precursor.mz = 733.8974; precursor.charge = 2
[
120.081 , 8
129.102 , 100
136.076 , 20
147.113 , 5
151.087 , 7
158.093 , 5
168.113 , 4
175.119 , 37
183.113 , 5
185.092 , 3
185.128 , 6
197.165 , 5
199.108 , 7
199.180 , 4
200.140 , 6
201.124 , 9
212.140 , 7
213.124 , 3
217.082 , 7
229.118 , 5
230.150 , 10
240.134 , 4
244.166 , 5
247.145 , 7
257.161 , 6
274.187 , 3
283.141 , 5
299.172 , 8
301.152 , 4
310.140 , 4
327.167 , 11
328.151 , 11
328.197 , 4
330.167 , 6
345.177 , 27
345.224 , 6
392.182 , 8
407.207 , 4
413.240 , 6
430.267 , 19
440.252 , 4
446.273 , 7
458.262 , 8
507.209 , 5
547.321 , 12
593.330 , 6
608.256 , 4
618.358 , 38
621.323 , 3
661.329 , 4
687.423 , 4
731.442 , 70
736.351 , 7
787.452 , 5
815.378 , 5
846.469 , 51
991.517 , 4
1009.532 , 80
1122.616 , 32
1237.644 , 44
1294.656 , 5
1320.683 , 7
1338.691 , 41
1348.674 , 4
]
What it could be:
* KTDIYDIATTAVR: 99%
Modified residues: none
Chemical formula: C64H107N17O22
Mass error: +1.8 ppm
Explained intensity: 73%
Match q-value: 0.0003
Observed mass: 1465.780 Da
Order not fixed by the main ion series: none
What each peak is: 136.076 (immonium Y), 158.093 (y1-17), 175.119 (y1), 185.128 (int(IA)), 201.124 (int(DI-28)), 212.140 (b2-18), 213.124 (b2-17), 217.082 (int(TD)), 229.118 (int(DI)), 230.150 (b2), 257.161 (y2-17), 274.187 (y2), 327.167 (b3-18), 328.151 (b3-17), 328.197 (y3-17), 330.167 (int(TDI)), 345.177 (b3), 345.224 (y3), 392.182 (int(DIY)), 430.267 (a4), 440.252 (b4-18), 446.273 (y4), 458.262 (b4), 507.209 (int(DIYD)), 547.321 (y5), 593.330 (a5), 618.358 (y6), 621.323 (b5), 731.442 (y7), 736.351 (b6), 846.469 (y8), 991.517 (y9-18), 1009.532 (y9), 1122.616 (y10), 1237.644 (y11), 1320.683 (y12-18), 1338.691 (y12)

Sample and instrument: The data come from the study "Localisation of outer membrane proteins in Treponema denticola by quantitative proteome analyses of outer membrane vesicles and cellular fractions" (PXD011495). The sample is from Treponema denticola ATCC 35405. Sample details: strain: ATCC 35405. For digestion, trypsin was used. Data were collected with HCD fragmentation on Q Exactive.